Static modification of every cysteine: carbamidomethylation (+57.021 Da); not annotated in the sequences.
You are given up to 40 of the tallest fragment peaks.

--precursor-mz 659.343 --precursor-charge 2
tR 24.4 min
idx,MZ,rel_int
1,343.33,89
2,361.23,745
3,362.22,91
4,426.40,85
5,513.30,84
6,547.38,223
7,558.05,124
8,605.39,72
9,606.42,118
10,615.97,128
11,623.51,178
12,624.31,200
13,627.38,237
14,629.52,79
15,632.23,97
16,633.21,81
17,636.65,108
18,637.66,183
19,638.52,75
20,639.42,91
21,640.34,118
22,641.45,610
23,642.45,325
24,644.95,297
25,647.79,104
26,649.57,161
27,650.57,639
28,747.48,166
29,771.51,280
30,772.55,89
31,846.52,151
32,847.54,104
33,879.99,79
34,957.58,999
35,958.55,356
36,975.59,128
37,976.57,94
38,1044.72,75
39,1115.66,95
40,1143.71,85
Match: SVREVAEADSVR
Estimated probability: 99%
Modifications: none; Formula: C53H92N18O21; Intensity explained: 56%; Bond coverage: 8 of 11; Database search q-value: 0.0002; Taxon: Mus musculus; Precursor neutral mass: 1316.671 Da; Order not fixed by the main ion series: V2-R3, A6-E7, A8-D9
Peak annotations: 957.58 (b9), 361.23 (y3), 650.57 (p-H2O²⁺), 958.55 (b9 isotope), 771.51 (b7), 547.38 (y5), 747.48 (y7), 846.52 (y8), 975.59 (y9), 615.97 (y11²⁺), 847.54 (y8 isotope), 1115.66 (a11), 976.57 (y9 isotope), 362.22 (y3 isotope), 772.55 (b7 isotope), 343.33 (b3), 1143.71 (b11), 1044.72 (b10)

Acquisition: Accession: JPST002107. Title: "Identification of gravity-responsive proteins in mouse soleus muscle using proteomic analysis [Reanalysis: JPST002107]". Sample organism: Mus musculus. For digestion, trypsin was used. Spectra were recorded on LTQ Orbitrap Elite using CID fragmentation. Fragment tolerance: 0.5 m/z.